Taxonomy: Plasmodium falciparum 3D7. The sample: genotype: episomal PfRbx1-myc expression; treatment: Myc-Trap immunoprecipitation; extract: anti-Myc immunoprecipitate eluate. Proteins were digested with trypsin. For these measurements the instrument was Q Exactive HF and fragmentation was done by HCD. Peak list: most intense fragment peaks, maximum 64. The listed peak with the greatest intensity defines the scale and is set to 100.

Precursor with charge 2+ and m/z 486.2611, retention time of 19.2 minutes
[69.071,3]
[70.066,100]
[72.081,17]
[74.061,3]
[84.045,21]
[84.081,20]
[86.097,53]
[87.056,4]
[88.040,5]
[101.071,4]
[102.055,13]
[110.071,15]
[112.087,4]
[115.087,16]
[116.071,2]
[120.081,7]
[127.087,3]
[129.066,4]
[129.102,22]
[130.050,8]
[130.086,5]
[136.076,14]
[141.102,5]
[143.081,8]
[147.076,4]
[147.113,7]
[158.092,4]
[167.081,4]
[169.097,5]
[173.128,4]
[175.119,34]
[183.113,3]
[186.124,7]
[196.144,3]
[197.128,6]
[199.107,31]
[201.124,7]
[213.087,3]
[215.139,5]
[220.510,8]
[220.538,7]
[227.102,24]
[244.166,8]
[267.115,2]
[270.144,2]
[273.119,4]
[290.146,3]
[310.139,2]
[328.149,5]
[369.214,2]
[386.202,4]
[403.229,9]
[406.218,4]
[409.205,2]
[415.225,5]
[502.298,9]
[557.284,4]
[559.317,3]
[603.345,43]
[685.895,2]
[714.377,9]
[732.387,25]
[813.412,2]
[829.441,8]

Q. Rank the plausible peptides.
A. AAPETVLDR
Chance of being right: 0.99

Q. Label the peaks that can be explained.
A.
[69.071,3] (?)
[70.066,100] (Imm-P)
[72.081,17] (Imm-V)
[74.061,3] (Imm-T)
[84.045,21] (Imm-E-H2O)
[84.081,20] (?)
[86.097,53] (Imm-L/I)
[87.056,4] (?)
[88.040,5] (Imm-D)
[101.071,4] (?)
[102.055,13] (Imm-E)
[110.071,15] (?)
[112.087,4] (Imm-R-NH3)
[115.087,16] (a2)
[116.071,2] (?)
[120.081,7] (?)
[127.087,3] (?)
[129.066,4] (?)
[129.102,22] (?)
[130.050,8] (?)
[130.086,5] (?)
[136.076,14] (?)
[141.102,5] (int AP-CO)
[143.081,8] (b2)
[147.076,4] (?)
[147.113,7] (?)
[158.092,4] (y1-NH3)
[167.081,4] (?)
[169.097,5] (int AP)
[173.128,4] (int TV-CO)
[175.119,34] (y1)
[183.113,3] (int TV-H2O)
[186.124,7] (?)
[196.144,3] (?)
[197.128,6] (?)
[199.107,31] (int PE-CO)
[201.124,7] (int TV)
[213.087,3] (?)
[215.139,5] (?)
[220.510,8] (?)
[220.538,7] (?)
[227.102,24] (int PE)
[244.166,8] (?)
[267.115,2] (?)
[270.144,2] (?)
[273.119,4] (y2-NH3)
[290.146,3] (y2)
[310.139,2] (int PET-H2O)
[328.149,5] (int PET)
[369.214,2] (?)
[386.202,4] (y3-NH3)
[403.229,9] (y3)
[406.218,4] (y7-H2O²⁺)
[409.205,2] (?)
[415.225,5] (y7²⁺)
[502.298,9] (y4)
[557.284,4] (?)
[559.317,3] (?)
[603.345,43] (y5)
[685.895,2] (?)
[714.377,9] (y6-H2O)
[732.387,25] (y6)
[813.412,2] (?)
[829.441,8] (y7)

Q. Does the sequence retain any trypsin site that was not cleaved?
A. There are none.

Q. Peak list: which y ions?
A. y1, y2, y3, y4, y5, y6 and y7.

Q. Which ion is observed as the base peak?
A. What appears at m/z 70.066 is Imm-P, namely the immonium ion of proline.